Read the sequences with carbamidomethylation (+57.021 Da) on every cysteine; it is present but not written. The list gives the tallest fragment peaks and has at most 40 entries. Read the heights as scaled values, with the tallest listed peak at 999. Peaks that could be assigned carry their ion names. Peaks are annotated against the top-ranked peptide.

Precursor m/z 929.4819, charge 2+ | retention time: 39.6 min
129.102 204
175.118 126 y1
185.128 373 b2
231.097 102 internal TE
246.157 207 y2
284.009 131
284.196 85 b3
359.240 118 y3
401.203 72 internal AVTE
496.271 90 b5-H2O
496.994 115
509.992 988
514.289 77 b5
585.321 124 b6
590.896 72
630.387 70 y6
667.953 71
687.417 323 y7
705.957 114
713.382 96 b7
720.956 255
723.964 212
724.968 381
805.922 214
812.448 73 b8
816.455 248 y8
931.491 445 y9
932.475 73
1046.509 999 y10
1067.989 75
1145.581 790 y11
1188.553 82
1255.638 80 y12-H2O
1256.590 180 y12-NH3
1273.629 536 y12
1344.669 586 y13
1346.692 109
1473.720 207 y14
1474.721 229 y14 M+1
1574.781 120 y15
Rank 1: LAVTEAQVDDEGGTLIAR (secure)
PTMs: none
Molecular formula: C78H132N22O30
Precursor mass error: +0.7 ppm
Backbone bonds with an ion: 14 of 17
Observed mass: 1856.949 Da
Residues whose order the peaks leave open: L1-A2, G13-L15

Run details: Material from Homo sapiens was analysed. Peptides were fragmented with HCD.